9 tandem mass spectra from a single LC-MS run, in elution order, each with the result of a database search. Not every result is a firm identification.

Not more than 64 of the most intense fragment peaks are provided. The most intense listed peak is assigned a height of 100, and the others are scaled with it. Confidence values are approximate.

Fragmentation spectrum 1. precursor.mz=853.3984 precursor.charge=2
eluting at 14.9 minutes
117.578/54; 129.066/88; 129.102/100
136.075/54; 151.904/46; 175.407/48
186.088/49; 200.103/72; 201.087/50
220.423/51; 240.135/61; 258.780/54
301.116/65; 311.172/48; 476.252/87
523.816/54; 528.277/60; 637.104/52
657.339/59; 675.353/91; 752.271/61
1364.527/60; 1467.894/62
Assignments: none made
Potential peptides: no peptide assigned

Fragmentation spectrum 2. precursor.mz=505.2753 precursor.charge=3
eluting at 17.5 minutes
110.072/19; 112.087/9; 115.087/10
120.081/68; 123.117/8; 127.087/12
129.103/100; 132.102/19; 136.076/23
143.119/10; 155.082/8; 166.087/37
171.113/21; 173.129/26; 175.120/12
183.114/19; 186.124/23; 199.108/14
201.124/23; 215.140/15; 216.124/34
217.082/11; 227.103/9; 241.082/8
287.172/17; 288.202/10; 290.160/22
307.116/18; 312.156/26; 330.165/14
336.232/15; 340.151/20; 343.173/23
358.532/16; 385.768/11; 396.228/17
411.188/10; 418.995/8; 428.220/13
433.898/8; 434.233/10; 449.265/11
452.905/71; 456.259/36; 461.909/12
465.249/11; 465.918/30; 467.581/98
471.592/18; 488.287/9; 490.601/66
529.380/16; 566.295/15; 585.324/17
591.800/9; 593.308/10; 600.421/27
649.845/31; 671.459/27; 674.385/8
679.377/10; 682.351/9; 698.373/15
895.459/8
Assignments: {"132.10": "y1", "288.20": "y2", "488.29": "y4", "674.39": "y6", "396.23": "y10^3", "471.59": "y12^3", "199.11": "b2", "585.32": "y10-NH3^2", "649.85": "y11-NH3^2", "698.37": "y12-NH3^2", "171.11": "a2", "112.09": "immonium R-NH3"}
Potential peptides: {"TPEERARSVAERL": "leaning"}

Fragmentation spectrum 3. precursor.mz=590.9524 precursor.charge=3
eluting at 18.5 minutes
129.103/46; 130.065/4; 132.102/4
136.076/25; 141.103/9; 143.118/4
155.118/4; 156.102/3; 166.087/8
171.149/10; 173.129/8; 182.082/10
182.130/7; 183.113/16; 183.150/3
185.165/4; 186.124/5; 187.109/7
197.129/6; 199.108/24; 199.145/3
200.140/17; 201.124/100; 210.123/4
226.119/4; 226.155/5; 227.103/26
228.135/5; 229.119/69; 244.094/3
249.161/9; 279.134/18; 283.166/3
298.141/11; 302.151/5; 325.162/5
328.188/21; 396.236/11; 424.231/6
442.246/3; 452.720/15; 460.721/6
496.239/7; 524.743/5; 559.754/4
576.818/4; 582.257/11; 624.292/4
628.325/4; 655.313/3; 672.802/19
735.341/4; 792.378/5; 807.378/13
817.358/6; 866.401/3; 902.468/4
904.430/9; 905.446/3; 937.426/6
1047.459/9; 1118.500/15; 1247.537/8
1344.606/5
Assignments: {"182.08": "y1", "1047.46": "y10", "1118.50": "y11", "559.75": "y11^2", "1247.54": "y12", "1344.61": "y13", "672.80": "y13^2", "229.12": "b2", "328.19": "b3", "201.12": "a2", "171.15": "int(VV-CO)", "197.13": "int(VP)", "199.11": "int(PE-CO)", "199.15": "int(VV)", "227.10": "int(PE)", "244.09": "int(AGD)", "298.14": "int(PEA)", "136.08": "immonium Y"}
Potential peptides: {"DLVVPEAGGSRHQAGDY": "fairly confident"}
Order not shown by the fragments: D1-L2, G8-D16

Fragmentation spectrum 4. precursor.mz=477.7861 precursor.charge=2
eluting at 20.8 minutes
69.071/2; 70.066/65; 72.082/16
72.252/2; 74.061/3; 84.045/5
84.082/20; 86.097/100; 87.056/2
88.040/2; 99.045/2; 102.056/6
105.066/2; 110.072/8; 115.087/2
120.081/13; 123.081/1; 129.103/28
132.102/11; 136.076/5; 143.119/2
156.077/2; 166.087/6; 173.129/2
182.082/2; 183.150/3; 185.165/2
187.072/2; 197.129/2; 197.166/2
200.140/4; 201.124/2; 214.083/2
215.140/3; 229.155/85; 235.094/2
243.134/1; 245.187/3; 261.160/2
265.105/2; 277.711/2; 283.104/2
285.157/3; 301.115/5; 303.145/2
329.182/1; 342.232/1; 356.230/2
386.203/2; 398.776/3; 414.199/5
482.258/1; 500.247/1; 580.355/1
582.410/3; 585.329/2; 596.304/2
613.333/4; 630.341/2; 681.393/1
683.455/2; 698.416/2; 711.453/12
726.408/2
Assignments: {"132.10": "y1", "229.16": "y2", "200.14": "b2", "329.18": "b3", "386.20": "b4", "500.25": "b5", "613.33": "b6", "596.30": "b6-NH3", "187.07": "int(EG)", "283.10": "int(EGN-H2O)", "285.16": "int(GNL)", "301.12": "int(EGN)", "414.20": "int(EGNL)", "70.07": "immonium P", "84.05": "immonium E-H2O", "84.08": "immonium K-NH3", "86.10": "immonium L/I", "87.06": "immonium N", "102.06": "immonium E"}
Potential peptides: {"AKEGNLIPL": "fairly confident"}
Order not shown by the fragments: A1-K2

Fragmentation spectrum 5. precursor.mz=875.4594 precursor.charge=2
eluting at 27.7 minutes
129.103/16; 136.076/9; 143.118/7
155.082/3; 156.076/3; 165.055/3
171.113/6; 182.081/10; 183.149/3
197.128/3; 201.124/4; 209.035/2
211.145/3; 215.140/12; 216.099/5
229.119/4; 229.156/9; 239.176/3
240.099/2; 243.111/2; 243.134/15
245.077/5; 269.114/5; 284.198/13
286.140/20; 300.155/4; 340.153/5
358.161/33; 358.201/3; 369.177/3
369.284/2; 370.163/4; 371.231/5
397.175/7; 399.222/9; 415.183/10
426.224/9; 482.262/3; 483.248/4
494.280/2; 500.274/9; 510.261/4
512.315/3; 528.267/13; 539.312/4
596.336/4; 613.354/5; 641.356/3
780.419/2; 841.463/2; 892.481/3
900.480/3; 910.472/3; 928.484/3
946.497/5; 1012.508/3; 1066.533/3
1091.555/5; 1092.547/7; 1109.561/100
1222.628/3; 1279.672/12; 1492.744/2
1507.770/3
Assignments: {"182.08": "y1", "269.11": "y2", "370.16": "y3", "1012.51": "y9", "1109.56": "y10", "1279.67": "y12", "1507.77": "y14", "243.13": "b2", "358.16": "b3", "528.27": "b5", "641.36": "b6", "1091.56": "y10-H2O", "340.15": "b3-H2O", "510.26": "b5-H2O", "215.14": "a2", "500.27": "a5", "613.35": "a6", "143.12": "int(LG-CO)", "155.08": "int(PG)", "171.11": "int(LG)", "183.15": "int(IP-CO)", "201.12": "int(DL-CO)", "211.15": "int(IP)", "229.12": "int(DL)", "245.08": "int(ED)", "284.20": "int(LGI)", "286.14": "int(DLG)", "399.22": "int(DLGI)", "415.18": "int(EDLG)", "136.08": "immonium Y"}
Potential peptides: {"LEDLGIPGSRIQTTSY": "confident"}
Order not shown by the fragments: L1-E2, G8-T13

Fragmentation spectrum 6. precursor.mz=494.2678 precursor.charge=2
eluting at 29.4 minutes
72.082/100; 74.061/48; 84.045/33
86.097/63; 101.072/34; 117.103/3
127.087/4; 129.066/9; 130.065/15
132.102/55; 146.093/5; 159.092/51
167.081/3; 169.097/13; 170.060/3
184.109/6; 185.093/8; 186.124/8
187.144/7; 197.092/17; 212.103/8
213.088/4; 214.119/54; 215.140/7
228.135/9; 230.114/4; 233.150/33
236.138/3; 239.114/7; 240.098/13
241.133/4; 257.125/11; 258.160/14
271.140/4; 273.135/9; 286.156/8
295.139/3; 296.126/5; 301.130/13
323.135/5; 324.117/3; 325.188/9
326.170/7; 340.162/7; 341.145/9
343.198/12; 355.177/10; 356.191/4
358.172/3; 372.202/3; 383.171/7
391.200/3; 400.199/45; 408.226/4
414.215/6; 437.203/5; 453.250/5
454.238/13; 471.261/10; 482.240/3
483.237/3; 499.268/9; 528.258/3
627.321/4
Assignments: {"132.10": "y1", "233.15": "y2", "214.12": "b2", "400.20": "b3", "499.27": "b4", "627.32": "b5", "215.14": "y2-H2O", "343.20": "y3-H2O", "471.26": "y4-H2O", "197.09": "b2-NH3", "383.17": "b3-NH3", "482.24": "b4-NH3", "186.12": "a2", "372.20": "a3", "212.10": "int(QT-H2O)", "228.14": "int(VQ)", "230.11": "int(QT)", "257.13": "int(QQ)", "258.16": "int(WV-CO)", "273.14": "int(NW-CO)", "286.16": "int(WV)", "301.13": "int(NW)", "340.16": "int(QQT-H2O)", "356.19": "int(VQQ)", "358.17": "int(QQT)", "414.22": "int(WVQ)", "528.26": "int(NWVQ)", "72.08": "immonium V", "74.06": "immonium T", "84.05": "immonium Q-NH3", "86.10": "immonium L/I", "101.07": "immonium Q", "159.09": "immonium W"}
Potential peptides: {"VNWVQQTL": "fairly confident"}
Order not shown by the fragments: V1-N2

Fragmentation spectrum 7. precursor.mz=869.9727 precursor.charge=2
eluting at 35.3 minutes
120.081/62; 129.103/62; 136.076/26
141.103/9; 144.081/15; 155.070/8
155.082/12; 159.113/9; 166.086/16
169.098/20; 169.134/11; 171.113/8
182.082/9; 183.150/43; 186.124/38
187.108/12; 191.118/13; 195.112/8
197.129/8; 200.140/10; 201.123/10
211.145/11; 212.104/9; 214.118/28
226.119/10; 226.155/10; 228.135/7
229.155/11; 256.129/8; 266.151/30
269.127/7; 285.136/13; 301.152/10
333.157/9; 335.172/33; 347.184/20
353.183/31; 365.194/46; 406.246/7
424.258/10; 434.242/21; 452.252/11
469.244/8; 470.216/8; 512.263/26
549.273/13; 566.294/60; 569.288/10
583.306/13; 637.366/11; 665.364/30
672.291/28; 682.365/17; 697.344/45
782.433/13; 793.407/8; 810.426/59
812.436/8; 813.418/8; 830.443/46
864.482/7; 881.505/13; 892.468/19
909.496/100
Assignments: {"166.09": "y1", "830.44": "y8", "228.14": "b2", "365.19": "b3", "512.26": "b4", "569.29": "b5", "697.34": "b6", "810.43": "b7", "909.50": "b8", "812.44": "y8-H2O", "813.42": "y8-NH3", "347.18": "b3-H2O", "793.41": "b7-NH3", "892.47": "b8-NH3", "200.14": "a2", "782.43": "a7", "881.51": "a8", "256.13": "int(PAS)", "266.15": "int(PPA)", "301.15": "int(SVN)", "333.16": "int(FGQ)", "353.18": "int(PPAS)", "452.25": "int(PPASV)", "469.24": "int(PASVN)", "470.22": "int(HFGQ)", "566.29": "int(PPASVN)", "120.08": "immonium F"}
Potential peptides: {"NIHFGQIVPPASVNVF": "confident"}
Order not shown by the fragments: N1-I2, P9-V15

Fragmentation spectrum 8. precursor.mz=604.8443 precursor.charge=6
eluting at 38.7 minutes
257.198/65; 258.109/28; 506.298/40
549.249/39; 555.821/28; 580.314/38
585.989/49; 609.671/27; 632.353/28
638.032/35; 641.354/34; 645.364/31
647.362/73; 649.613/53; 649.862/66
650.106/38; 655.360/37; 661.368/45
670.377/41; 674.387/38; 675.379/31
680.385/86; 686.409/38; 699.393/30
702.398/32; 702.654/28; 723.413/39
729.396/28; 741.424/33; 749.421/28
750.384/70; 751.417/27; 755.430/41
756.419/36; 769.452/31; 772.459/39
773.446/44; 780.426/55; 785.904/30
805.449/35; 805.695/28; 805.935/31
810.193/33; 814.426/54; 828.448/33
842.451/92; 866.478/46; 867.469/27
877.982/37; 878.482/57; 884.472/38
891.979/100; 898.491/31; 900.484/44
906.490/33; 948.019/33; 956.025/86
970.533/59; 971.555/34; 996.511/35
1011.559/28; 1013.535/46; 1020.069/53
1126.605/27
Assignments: none made
Potential peptides: not identified

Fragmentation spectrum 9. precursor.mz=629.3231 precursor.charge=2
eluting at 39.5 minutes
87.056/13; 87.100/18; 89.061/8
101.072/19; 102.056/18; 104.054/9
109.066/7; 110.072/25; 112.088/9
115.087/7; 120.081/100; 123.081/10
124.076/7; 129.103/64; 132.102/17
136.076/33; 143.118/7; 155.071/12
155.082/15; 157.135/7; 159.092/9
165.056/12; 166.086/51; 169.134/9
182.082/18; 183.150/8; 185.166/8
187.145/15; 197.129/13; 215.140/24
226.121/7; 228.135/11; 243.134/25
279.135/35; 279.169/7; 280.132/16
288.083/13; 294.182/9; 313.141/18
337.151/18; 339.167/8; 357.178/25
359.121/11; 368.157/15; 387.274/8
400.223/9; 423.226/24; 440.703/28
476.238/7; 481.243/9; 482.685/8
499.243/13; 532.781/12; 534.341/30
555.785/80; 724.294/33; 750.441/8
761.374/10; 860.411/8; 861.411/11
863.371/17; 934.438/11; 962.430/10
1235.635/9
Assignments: none made
Potential peptides: no reliable match

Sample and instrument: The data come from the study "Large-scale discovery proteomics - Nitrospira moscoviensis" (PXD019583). Organism(s): Nitrospira moscoviensis. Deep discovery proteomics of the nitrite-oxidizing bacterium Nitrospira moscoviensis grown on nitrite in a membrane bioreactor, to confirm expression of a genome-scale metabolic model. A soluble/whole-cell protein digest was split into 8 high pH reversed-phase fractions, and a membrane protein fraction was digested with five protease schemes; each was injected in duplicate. Experimental condition: strain: M-1; genome: NZ_CP011801.1; material: cells; medium: NOB mineral salts medium with nitrite; setting: membrane bioreactor, steady state; extract: membrane protein fraction (DDM solubilised). Protease used: chymotrypsin. Spectra were acquired on Q Exactive.